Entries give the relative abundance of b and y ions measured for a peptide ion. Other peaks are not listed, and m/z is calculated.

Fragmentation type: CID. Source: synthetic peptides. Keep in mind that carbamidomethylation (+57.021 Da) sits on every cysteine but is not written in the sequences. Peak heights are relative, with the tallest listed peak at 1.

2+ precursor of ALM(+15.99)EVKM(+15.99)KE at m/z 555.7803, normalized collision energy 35
463.72 <1.00> <y7++>
482.25 <0.78> <b8++>
461.21 <0.56> <b4>
520.26 <0.56> <y8++>
779.40 <0.44> <y6>
390.20 <0.33> <y6++>
423.19 <0.33> <y3>
650.35 <0.33> <y5>
276.16 <0.22> <y2>
835.41 <0.22> <b7>
926.43 <0.22> <y7>

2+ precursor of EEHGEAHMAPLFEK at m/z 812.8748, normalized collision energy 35
683.83 <1.00> <y12++>
633.36 <0.64> <y5>
992.39 <0.47> <b9>
972.50 <0.34> <y8>
704.40 <0.31> <y6>
739.82 <0.28> <b13++>
1043.53 <0.28> <y9>
835.44 <0.25> <y7>
1229.60 <0.25> <y11>
921.35 <0.23> <b8>
653.25 <0.15> <b6>
748.35 <0.15> <y13++>
790.31 <0.15> <b7>
615.30 <0.13> <y11++>
675.30 <0.12> <b12++>
582.22 <0.11> <b5>
1349.59 <0.11> <b12>
423.22 <0.10> <y3>
1202.53 <0.09> <b11>
1478.64 <0.07> <b13>
1172.58 <0.06> <y10>
396.15 <0.05> <b3>
536.31 <0.05> <y4>
601.77 <0.04> <b11++>
276.16 <0.03> <y2>
453.17 <0.03> <b4>
395.66 <0.02> <b7++>
1089.44 <0.02> <b10>
496.70 <0.01> <b9++>
522.27 <0.01> <y9++>
545.22 <0.01> <b10++>

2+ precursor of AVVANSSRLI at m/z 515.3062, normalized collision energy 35
430.25 <1.00> <y8++>
859.50 <0.99> <y8>
689.39 <0.87> <y6>
760.43 <0.84> <y7>
270.18 <0.33> <b3>
575.35 <0.30> <y5>
341.22 <0.29> <b4>
171.11 <0.25> <b2>
488.32 <0.22> <y4>
288.18 <0.20> <y5++>
401.29 <0.16> <y3>
455.26 <0.13> <b5>
479.79 <0.11> <y9++>
542.29 <0.08> <b6>
629.33 <0.05> <b7>
345.20 <0.02> <y6++>
380.72 <0.02> <y7++>
449.76 <0.01> <b9++>
785.43 <0.01> <b8>

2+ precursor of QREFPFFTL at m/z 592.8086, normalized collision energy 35
527.29 <1.00> <y4>
952.47 <0.42> <b7>
561.28 <0.28> <b4>
624.34 <0.24> <y5>
233.15 <0.20> <y2>
805.40 <0.16> <b6>
476.74 <0.15> <b7++>
380.22 <0.06> <y3>
414.21 <0.02> <b3>
658.33 <0.02> <b5>
1053.52 <0.02> <b8>
285.17 <0.01> <b2>
771.41 <0.01> <y6>
900.45 <0.01> <y7>

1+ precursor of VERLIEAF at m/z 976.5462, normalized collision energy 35
740.43 <1.00> <b6>
748.44 <0.66> <y6>
811.47 <0.38> <b7>
385.22 <0.17> <b3>
611.39 <0.14> <b5>
498.30 <0.07> <b4>
366.17 <0.02> <y3>
479.25 <0.02> <y4>
592.33 <0.02> <y5>
877.48 <0.02> <y7>

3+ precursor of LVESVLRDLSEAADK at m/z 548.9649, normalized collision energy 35
716.87 <1.00> <y13++>
652.35 <0.07> <y12++>
766.40 <0.06> <y14++>
213.16 <0.05> <b2>
559.30 <0.05> <y10++>
620.29 <0.05> <y6>
399.25 <0.02> <b7++>
502.75 <0.02> <y9++>
513.30 <0.02> <b9++>
608.83 <0.02> <y11++>
621.34 <0.02> <b11++>
848.40 <0.02> <y8>

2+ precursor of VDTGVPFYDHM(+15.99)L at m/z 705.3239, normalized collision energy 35
938.41 <1.00> <y7>
472.24 <0.30> <b5>
639.78 <0.24> <b11++>
598.28 <0.10> <y10++>
373.17 <0.09> <b4>
469.71 <0.04> <y7++>
531.22 <0.03> <y4>
694.29 <0.03> <y5>
994.45 <0.03> <b9>
316.15 <0.02> <b3>
416.20 <0.02> <y3>
547.75 <0.02> <y9++>
655.79 <0.02> <y11++>
841.35 <0.02> <y6>
1094.50 <0.02> <y9>
519.24 <0.01> <y8++>
566.26 <0.01> <b10++>
569.29 <0.01> <b6>
879.42 <0.01> <b8>
1037.48 <0.01> <y8>

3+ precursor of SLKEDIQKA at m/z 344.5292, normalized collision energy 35
329.22 <1.00> <b3>
416.23 <0.85> <y7++>
173.61 <0.36> <y3++>
573.29 <0.25> <b5>
472.77 <0.18> <y8++>
201.12 <0.15> <b2>
407.72 <0.10> <b7++>
287.15 <0.09> <b5++>
574.32 <0.07> <y5>
459.29 <0.06> <y4>
230.15 <0.05> <y4++>
218.15 <0.04> <y2>
287.66 <0.03> <y5++>
458.26 <0.03> <b4>
471.77 <0.02> <b8++>
686.37 <0.02> <b6>
229.63 <0.01> <b4++>

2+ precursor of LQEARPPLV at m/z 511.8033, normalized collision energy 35
781.46 <1.00> <y7>
453.26 <0.42> <b8++>
425.28 <0.38> <y4>
242.15 <0.36> <b2>
598.33 <0.34> <b5>
652.41 <0.23> <y6>
455.26 <0.13> <y8++>
371.19 <0.12> <b3>
581.38 <0.08> <y5>
442.23 <0.04> <b4>
396.72 <0.03> <b7++>
905.52 <0.02> <b8>
328.22 <0.01> <y3>

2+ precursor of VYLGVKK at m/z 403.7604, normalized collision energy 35
544.38 <1.00> <y5>
263.14 <0.38> <b2>
431.30 <0.31> <y4>
707.45 <0.15> <y6>
354.23 <0.09> <y6++>
376.22 <0.07> <b3>
532.31 <0.05> <b5>
147.11 <0.03> <y1>
272.69 <0.02> <y5++>
275.21 <0.02> <y2>
374.28 <0.02> <y3>
433.24 <0.02> <b4>
660.41 <0.01> <b6>

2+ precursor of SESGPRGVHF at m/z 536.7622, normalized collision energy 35
454.22 <1.00> <b9++>
428.72 <0.44> <y8++>
770.38 <0.36> <b8>
303.15 <0.18> <y2>
856.44 <0.12> <y8>
907.44 <0.07> <b9>
217.08 <0.05> <b2>
385.69 <0.05> <b8++>
166.09 <0.04> <y1>
712.39 <0.04> <y6>
769.41 <0.04> <y7>
304.11 <0.03> <b3>
493.25 <0.03> <y9++>
614.29 <0.03> <b6>
459.24 <0.02> <y4>
615.34 <0.02> <y5>
671.31 <0.01> <b7>

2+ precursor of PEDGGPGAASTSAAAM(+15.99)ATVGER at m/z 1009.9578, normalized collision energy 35
992.48 <1.00> <y10>
1267.59 <1.00> <y13>
1338.63 <0.96> <y14>
850.41 <0.54> <y8>
921.45 <0.54> <y9>
1079.52 <0.46> <y11>
1180.56 <0.46> <y12>
361.18 <0.31> <y3>
632.34 <0.31> <y6>
779.37 <0.31> <y7>
782.38 <0.31> <y17++>
839.35 <0.31> <b10>
752.32 <0.27> <b9>
1563.74 <0.27> <y17>
561.30 <0.23> <y5>
733.85 <0.23> <y16++>
896.91 <0.23> <y20++>
460.25 <0.15> <y4>
1409.67 <0.15> <y15>
342.13 <0.12> <b3>
681.28 <0.12> <b8>
940.40 <0.12> <b11>
961.43 <0.12> <y21++>
1098.47 <0.12> <b13>
1169.51 <0.12> <b14>
1240.54 <0.12> <b15>
1658.73 <0.12> <b19>
456.17 <0.08> <b5>
810.89 <0.08> <y18++>
1458.62 <0.08> <b17>
1466.69 <0.08> <y16>
1559.66 <0.08> <b18>
1677.79 <0.08> <y19>
1844.80 <0.08> <b21>
553.23 <0.04> <b6>
1387.58 <0.04> <b16>
1620.76 <0.04> <y18>

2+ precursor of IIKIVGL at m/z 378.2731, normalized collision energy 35
529.37 <1.00> <y5>
227.18 <0.26> <b2>
642.45 <0.13> <y6>
567.42 <0.08> <b5>
189.12 <0.06> <y2>
624.44 <0.04> <b6>
355.27 <0.03> <b3>
132.10 <0.02> <y1>
288.19 <0.02> <y3>
401.28 <0.02> <y4>
468.35 <0.02> <b4>
265.19 <0.01> <y5++>
321.73 <0.01> <y6++>

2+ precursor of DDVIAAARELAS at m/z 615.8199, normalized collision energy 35
563.30 <1.00> <b11++>
527.78 <0.27> <b10++>
1054.55 <0.22> <b10>
514.25 <0.15> <b5>
941.47 <0.11> <b9>
788.43 <0.06> <y8>
330.13 <0.04> <b3>
443.21 <0.04> <b4>
471.24 <0.04> <b9++>
585.29 <0.04> <b6>
646.35 <0.04> <y6>
717.39 <0.04> <y7>
812.43 <0.04> <b8>
575.31 <0.03> <y5>
656.33 <0.03> <b7>
901.51 <0.02> <y9>